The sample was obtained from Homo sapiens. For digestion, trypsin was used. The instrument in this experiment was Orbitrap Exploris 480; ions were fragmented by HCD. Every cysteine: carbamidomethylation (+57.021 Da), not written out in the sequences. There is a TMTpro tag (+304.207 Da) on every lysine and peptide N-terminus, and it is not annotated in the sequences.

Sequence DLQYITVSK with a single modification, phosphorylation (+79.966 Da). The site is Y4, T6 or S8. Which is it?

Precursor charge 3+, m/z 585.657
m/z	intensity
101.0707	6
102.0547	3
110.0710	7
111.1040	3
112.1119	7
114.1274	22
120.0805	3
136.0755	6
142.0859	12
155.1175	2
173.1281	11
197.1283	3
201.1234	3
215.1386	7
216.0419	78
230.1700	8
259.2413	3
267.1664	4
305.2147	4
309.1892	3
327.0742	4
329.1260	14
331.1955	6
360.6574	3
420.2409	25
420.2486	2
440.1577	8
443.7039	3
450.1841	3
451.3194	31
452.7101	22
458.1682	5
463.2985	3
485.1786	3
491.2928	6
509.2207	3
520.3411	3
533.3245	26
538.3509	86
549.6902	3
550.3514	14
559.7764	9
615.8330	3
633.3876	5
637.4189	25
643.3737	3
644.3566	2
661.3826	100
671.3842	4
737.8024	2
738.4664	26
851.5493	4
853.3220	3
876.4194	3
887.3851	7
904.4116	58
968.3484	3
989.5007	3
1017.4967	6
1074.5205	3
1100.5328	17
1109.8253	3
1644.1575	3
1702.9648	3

The site turns out to be Y4: DLQY[Phospho]ITVSK. When tested against y4 at 738.4664, b4 at 904.4116 and b5 at 1017.4967, the placement at Y4 holds and the placement at T6 does not. Agreement with y2 at 538.3509, y4 at 738.4664 and b4 at 904.4116 is found for Y4 but not for S8.

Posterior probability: 99%
Assigned peaks: {"immonium Q": 101.07, "immonium Y": 136.08, "int. TV-CO": 173.13, "int. IT-H2O": 197.13, "int. TV": 201.12, "int. IT": 215.14, "immonium Y(ph)": 216.04, "cleaved tag": 305.21, "b1": 420.24, "int. Y[Phospho]IT-H2O": 440.16, "y1": 451.32, "int. Y[Phospho]IT": 458.17, "int. LQY[Phospho]": 485.18, "y2-H2O": 520.34, "b2": 533.32, "y2": 538.35, "a3": 633.39, "y3": 637.42, "b3-H2O": 643.37, "b3-NH3": 644.36, "b3": 661.38, "y4": 738.47, "y5": 851.55, "a4": 876.42, "b4-NH3": 887.39, "b4": 904.41, "a5": 989.50, "b5": 1017.50, "b6-H2O": 1100.53}